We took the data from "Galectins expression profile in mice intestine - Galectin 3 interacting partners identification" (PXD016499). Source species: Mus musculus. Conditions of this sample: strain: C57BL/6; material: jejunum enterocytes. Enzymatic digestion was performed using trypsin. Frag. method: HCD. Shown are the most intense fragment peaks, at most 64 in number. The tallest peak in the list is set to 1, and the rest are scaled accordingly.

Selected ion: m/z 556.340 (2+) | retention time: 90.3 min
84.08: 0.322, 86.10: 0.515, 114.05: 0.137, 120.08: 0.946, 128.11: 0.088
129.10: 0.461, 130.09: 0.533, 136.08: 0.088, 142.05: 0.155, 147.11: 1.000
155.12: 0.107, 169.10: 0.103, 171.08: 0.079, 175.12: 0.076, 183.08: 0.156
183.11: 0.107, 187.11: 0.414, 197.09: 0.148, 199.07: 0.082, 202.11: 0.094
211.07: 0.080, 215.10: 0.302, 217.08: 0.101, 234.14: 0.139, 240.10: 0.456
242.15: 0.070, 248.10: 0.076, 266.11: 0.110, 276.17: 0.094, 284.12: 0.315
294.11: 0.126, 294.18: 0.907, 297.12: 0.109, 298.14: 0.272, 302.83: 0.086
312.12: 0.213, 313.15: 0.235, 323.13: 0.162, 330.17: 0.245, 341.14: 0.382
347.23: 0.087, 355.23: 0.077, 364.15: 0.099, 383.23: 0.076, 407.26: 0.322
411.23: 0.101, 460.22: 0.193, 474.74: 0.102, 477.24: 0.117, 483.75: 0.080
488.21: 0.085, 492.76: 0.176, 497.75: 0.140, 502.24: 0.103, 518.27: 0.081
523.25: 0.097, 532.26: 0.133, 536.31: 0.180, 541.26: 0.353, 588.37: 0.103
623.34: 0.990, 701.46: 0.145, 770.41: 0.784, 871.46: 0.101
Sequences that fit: {"[Delta:H(2)C(2)]-VGDIIQIISK": "85%"}
Modifications: an acetaldehyde adduct on the N-terminus | Monoisotopic mass: 1110.6649 Da | Intensity explained: 27% | Cleavages seen: 7 of 9 | Protein match: Peripheral plasma membrane protein CASK (Cask, O70589) | Protein's organism: Mus musculus | Observed mass: 1110.665 Da
Assigned peaks: 147.11 = y1 | 130.09 = y1-17 | 86.10 = immonium L/I | 129.10 = y1-18 | 84.08 = immonium K-17 | 298.14 = b3 | 701.46 = y6 | 234.14 = y2 | 155.12 = a2 | 183.11 = b2 | 588.37 = y5 | 411.23 = b4 | 347.23 = y3 | 355.23 = IIQ internal | 383.23 = a4